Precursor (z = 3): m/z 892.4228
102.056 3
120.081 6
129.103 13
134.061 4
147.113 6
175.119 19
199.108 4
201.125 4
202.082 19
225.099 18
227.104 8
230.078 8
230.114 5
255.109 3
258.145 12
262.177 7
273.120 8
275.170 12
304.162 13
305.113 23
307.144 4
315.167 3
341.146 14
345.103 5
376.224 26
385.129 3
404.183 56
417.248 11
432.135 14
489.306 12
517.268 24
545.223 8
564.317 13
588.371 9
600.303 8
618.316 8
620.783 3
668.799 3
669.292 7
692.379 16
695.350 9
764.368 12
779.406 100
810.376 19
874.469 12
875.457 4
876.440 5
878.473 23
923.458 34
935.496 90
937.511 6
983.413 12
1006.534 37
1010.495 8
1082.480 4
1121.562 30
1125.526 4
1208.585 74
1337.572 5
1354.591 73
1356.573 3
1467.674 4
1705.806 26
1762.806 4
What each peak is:
175.119: y1+
304.162: y2+
417.248: y3+
564.317: y4+
692.379: y5+
779.406: y6+
878.473: y7+
935.496: y8+
1006.534: y9+
1121.562: y10+
1208.585: y11+
202.082: b2+
273.120: b3+
695.350: b7+
810.376: b8+
923.458: b9+
1010.495: b10+
1125.526: b11+
1354.591: b13+
1467.674: b14+
255.109: b3-H2O+
1337.572: b13-NH3+
668.799: b13-H2O++
669.292: b13-NH3++
201.125: internal LS
225.099: internal SH
230.078: internal DN
258.145: internal SAV
315.167: internal VSQ
345.103: internal DND
432.135: internal SDND
102.056: imm E
120.081: imm F
Top hit: NSAVSHVDLSDNDISDAGVSQFIER (0.99)
Molecular formula: C111H175N33O44
Monoisotopic mass: 2674.2471 Da
Intensity explained: 67%
Bond coverage: 19 of 24
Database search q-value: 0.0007
From protein: Paraflagellar rod component (Tb10.6k15.0810, Q38A18)
Location: 196-220
Taxon: Trypanosoma brucei
Neutral mass: 2674.247 Da
Order taken from the database: N1-S2, V4-V7, N12-D13

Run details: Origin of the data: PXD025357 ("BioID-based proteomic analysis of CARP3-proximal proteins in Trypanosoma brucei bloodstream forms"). Source organism: Trypanosoma brucei. Experimental condition: material: cells; time: bloodstream form. Protease for the digest: trypsin. Acquisition was done on Q Exactive. Processing: isotope clusters collapsed and converted to charge 1; other peaks left as measured.